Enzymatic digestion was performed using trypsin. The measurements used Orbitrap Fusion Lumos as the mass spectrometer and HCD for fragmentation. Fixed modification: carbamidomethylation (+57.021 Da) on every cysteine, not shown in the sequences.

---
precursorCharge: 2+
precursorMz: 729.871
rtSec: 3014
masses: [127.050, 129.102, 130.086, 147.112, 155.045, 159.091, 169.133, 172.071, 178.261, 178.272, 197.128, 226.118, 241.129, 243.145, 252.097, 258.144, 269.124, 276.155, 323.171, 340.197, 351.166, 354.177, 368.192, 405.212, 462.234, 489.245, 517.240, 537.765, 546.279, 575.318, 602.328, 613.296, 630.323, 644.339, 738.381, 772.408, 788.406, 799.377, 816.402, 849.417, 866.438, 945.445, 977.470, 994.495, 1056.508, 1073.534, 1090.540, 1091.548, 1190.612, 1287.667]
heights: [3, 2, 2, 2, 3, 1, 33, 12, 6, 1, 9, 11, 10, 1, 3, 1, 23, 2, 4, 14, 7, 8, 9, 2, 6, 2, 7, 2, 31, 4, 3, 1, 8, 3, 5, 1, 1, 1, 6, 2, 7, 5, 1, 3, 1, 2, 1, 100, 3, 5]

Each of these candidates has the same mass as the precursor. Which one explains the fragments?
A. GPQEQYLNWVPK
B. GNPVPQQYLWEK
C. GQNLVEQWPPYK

B, GNPVPQQYLWEK. Count the b and y ions that match: 2 for A, 15 for B and 1 for C.

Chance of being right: 99%
Annotated peaks: 129.10 = y1-H2O, 130.09 = y1-NH3, 147.11 = y1, 155.05 = b2-NH3, 159.09 = imm(W), 169.13 = PV-CO internal, 172.07 = b2, 197.13 = PV internal, 226.12 = PQ internal, 241.13 = a3, 252.10 = b3-NH3, 258.14 = y2-H2O, 269.12 = b3, 276.16 = y2, 340.20 = a4, 351.17 = b4-NH3, 354.18 = PQQ internal, 368.19 = b4, 405.21 = QYL internal, 462.23 = y3, 517.24 = PQQY internal, 537.77 = y8-NH3^2, 546.28 = y8^2, 575.32 = y4, 630.32 = PQQYL internal, 644.34 = y10^2, 738.38 = y5, 816.40 = PQQYLW internal, 849.42 = y6-NH3, 866.44 = y6, 977.47 = y7-NH3, 994.50 = y7, 1073.53 = y8-H2O, 1091.55 = y8, 1190.61 = y9, 1287.67 = y10